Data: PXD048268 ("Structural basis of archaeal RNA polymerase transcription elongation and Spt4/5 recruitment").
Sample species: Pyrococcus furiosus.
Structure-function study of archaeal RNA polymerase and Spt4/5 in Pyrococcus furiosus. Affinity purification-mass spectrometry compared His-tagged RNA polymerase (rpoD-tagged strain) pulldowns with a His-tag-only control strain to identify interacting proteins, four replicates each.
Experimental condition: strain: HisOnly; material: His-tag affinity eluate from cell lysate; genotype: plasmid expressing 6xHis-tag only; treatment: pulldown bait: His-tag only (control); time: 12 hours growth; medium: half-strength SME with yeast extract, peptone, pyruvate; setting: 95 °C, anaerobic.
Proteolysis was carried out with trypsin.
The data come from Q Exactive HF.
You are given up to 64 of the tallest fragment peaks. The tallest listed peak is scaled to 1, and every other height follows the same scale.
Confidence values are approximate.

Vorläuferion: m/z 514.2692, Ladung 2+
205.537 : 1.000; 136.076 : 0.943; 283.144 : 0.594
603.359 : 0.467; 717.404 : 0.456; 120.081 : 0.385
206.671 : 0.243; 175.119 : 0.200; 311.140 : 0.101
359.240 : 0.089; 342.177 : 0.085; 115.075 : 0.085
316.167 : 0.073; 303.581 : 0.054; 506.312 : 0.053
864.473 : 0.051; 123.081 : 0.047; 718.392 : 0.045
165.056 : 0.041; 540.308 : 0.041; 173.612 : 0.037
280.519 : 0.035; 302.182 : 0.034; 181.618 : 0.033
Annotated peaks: Imm-Y = 136.076, a2 = 283.144, y5 = 603.359, y6 = 717.404, Imm-F = 120.081, y1 = 175.119, b2 = 311.140, y3 = 359.240, PFA internal = 316.167, y4 = 506.312, y7 = 864.473, y5++ = 302.182
Best match: YFNPFAIR
Confidence: 90%
Chemical formula: C51H70N12O11; Theoretical neutral mass: 1026.5287 Da; Precursor error: -4.7 ppm; Backbone bonds with an ion: 6 of 7; Protein match: Solute-binding protein family 5 domain-containing protein (PF0190, Q8U499); Protein's organism: Pyrococcus furiosus; Observed mass: 1026.524 Da; Order not shown by the fragments: A6-I7